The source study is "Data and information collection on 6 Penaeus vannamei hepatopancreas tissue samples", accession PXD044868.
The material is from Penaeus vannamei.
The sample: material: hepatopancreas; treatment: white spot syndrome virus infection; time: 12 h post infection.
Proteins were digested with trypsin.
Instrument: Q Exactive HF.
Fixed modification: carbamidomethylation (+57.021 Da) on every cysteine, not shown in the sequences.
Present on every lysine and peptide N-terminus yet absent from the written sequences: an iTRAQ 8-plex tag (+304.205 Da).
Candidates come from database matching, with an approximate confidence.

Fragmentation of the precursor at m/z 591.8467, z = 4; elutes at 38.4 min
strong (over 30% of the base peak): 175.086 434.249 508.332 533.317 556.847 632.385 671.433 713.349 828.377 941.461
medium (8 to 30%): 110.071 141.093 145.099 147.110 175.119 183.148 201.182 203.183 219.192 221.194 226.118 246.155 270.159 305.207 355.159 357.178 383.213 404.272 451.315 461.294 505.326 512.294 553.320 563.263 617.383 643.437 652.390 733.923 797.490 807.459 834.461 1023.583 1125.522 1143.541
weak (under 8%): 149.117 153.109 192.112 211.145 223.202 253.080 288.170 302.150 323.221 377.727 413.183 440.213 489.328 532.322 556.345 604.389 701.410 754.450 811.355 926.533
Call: FVEKPQEFVSNK
Match confidence: 0.90
Alternatives: none
Mods: only the fixed ones | Intensity explained: 9% | Cleavages seen: 5 of 11 | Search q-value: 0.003 | Observed mass: 2363.358 Da
Fragment assignments:
  451.315 y1+
  556.847 b4++
  652.390 y3+
  733.923 b7++
  807.459 b8++